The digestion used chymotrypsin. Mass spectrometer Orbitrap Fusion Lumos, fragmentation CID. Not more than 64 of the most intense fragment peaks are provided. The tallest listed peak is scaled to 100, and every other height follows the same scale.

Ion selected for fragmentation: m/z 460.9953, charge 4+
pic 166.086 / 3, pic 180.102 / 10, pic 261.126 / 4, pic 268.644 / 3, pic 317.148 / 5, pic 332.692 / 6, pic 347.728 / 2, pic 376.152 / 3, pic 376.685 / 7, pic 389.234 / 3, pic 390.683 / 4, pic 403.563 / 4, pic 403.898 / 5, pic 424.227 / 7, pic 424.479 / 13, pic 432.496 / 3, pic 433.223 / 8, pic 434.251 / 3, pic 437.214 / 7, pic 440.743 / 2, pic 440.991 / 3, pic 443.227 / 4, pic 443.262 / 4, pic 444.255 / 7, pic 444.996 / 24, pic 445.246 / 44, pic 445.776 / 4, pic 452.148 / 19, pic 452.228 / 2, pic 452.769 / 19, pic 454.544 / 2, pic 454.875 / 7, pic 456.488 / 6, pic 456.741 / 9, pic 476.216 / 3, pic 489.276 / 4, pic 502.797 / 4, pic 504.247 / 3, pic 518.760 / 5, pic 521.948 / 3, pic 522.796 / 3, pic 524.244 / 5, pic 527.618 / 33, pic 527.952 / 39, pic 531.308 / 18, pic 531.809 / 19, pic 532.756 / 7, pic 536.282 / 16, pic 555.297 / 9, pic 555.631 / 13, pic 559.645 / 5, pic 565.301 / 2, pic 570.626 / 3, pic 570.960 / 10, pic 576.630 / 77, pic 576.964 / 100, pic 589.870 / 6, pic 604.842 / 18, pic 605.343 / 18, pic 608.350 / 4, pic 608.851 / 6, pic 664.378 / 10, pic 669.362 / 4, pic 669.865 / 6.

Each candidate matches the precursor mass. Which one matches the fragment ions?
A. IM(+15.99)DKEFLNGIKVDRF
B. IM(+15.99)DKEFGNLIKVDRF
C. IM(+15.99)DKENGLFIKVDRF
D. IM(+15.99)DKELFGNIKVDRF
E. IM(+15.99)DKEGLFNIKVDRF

B, IM(+15.99)DKEFGNLIKVDRF. A count of matched b and y ions gives 20 for A, 23 for B, 18 for C, 18 for D and 18 for E.

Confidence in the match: confident
Ions assigned: 166.086 is y1; 261.126 is b2; 268.644 is y4++; 317.148 is b5++; 332.692 is y5++; 376.152 is b3; 389.234 is y6++; 390.683 is b6++; 403.563 is y10+++; 403.898 is y10+++ iso1; 437.214 is y3; 444.996 is precursor-CH4SO++++; 445.246 is precursor-CH4SO++++ iso1; 445.776 is y7++; 456.488 is precursor-H2O++++; 456.741 is precursor-NH3++++; 476.216 is b8++; 489.276 is y12+++; 502.797 is y8++; 504.247 is b4; 522.796 is y9-NH3++; 524.244 is b9-NH3++; 527.618 is y13+++; 527.952 is y13+++ iso1; 531.308 is y9++; 531.809 is y9++ iso1; 532.756 is b9++; 536.282 is y4; 576.630 is y14+++; 576.964 is y14+++ iso1; 604.842 is y10++; 605.343 is y10++ iso1; 664.378 is y5; 669.362 is y11++; 669.865 is y11++ iso1